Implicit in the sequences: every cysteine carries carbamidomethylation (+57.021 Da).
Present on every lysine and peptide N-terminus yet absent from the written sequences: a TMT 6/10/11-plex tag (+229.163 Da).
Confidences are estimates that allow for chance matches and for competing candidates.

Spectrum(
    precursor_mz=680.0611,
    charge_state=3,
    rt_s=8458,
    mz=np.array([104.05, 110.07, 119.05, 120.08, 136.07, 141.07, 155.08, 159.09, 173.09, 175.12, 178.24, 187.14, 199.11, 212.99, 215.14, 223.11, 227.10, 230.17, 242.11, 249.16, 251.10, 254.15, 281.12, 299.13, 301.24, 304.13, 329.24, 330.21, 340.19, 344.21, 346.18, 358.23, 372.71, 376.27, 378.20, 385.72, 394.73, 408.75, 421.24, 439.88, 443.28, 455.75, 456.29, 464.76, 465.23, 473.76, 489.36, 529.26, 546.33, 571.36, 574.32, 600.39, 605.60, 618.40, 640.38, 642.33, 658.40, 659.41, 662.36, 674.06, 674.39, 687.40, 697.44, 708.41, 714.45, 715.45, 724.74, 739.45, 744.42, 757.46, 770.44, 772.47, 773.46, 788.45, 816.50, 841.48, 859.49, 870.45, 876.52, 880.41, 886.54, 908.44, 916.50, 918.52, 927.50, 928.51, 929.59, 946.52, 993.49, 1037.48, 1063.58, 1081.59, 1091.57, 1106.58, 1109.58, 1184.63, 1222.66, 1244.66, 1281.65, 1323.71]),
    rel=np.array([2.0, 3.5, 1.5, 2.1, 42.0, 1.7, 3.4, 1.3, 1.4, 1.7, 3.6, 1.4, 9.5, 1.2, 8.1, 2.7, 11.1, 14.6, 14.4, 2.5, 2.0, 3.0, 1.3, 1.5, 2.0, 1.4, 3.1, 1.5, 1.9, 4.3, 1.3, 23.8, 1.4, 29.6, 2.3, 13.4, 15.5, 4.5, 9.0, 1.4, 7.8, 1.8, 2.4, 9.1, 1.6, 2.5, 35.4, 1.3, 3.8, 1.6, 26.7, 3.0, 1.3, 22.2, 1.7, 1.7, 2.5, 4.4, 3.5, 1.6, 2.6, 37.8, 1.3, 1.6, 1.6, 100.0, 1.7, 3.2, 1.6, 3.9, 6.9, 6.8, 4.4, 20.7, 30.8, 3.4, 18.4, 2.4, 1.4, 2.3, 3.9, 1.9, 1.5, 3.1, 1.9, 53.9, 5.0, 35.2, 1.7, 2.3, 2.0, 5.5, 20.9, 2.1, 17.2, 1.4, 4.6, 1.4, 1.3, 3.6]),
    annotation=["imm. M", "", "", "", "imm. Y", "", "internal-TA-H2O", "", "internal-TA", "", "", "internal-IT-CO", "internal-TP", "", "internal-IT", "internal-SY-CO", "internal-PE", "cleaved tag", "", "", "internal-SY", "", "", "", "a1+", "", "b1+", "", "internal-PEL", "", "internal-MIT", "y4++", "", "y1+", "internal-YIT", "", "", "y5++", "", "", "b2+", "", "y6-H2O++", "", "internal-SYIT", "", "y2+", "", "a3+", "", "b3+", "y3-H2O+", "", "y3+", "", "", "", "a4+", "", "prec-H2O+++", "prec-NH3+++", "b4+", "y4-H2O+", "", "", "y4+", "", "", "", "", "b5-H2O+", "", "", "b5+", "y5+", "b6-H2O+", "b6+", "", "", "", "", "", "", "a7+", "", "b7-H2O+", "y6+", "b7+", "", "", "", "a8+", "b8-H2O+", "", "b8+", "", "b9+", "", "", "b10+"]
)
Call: VNMITASYITPELK (very high)
Formula: C87[13C]8H158N18[15N]2O26S | Calculated mass: 2037.1586 Da | Mass error: +1.4 ppm | Matched intensity: 79% | Backbone bonds with an ion: 13 of 13 | Protein match: Saccharopine dehydrogenase (NAD(+), L-glutamate-forming) (AASS, A0ABI7W0N0) | Order taken from the database: none

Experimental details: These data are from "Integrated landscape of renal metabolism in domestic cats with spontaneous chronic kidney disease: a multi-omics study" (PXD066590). Species: Felis catus. Conditions of this sample: material: kidney cortex. Proteolysis: trypsin. MS used: Orbitrap Fusion Lumos.